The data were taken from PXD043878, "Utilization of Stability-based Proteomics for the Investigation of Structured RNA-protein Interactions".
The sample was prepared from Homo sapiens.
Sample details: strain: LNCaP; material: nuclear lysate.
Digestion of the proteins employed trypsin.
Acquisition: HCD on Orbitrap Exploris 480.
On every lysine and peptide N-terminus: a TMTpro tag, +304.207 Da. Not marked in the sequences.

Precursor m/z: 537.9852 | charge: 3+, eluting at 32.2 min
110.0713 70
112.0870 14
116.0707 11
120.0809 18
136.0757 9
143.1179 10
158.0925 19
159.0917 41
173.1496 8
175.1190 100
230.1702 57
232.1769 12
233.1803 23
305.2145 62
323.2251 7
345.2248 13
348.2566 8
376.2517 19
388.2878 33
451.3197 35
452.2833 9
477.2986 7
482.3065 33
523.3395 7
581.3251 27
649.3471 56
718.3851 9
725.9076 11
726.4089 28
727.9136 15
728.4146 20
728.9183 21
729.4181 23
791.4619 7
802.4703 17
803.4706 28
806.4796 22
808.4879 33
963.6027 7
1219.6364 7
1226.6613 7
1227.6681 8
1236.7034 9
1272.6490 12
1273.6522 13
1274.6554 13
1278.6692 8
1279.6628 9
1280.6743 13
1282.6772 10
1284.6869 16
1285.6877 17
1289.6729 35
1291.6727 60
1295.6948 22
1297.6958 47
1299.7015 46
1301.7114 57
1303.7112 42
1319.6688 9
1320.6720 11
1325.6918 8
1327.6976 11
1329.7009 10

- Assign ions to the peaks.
  y1 +R 175.1190
y3 +GL 345.2248
y5 +WK 963.6027
y5 2+ 482.3065
y8 +TGD 1236.7034
b1 +A 376.2517
b2 +T 477.2986
b4 +GD 649.3471
y1-NH3 158.0925
a1 348.2566
precursor 2+ 806.4796
imm R-NH3 112.0870
imm W 159.0917
whole tag 305.2145

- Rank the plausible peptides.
  ATGDWKGLR (0.99)